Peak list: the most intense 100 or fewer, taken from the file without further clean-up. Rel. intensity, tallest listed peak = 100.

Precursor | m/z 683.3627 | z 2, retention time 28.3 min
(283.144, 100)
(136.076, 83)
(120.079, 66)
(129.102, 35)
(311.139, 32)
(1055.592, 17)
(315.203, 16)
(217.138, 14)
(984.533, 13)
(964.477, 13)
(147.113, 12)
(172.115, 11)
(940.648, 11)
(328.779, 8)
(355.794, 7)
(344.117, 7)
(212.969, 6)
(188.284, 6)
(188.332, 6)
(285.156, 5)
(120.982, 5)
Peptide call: FYAGAEAGGVKPAK
Posterior probability: 90%
Mods: none
Chemical formula: C63H96N16O18
Monoisotopic mass: 1364.7089 Da
Intensity explained: 77%
Protein: Alpha-2-macroglobulin domain-containing protein (TPE_2584, S6A540)
Position in protein: 1327-1340
Residues the ladder does not order: F1-Y2, A3-K11, P12-A13
Explained peaks:
120.079: immonium F
129.102: y1-H2O
136.076: immonium Y
147.113: y1
283.144: a2
285.156: internal AGGV
311.139: b2
315.203: y3
1055.592: y12

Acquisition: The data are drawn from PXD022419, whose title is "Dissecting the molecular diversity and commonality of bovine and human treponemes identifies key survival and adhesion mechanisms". Sample conditions: organism: Treponema pedis; material: cell pellet. The proteins had been digested by trypsin. The mass spectrometer was Q Exactive.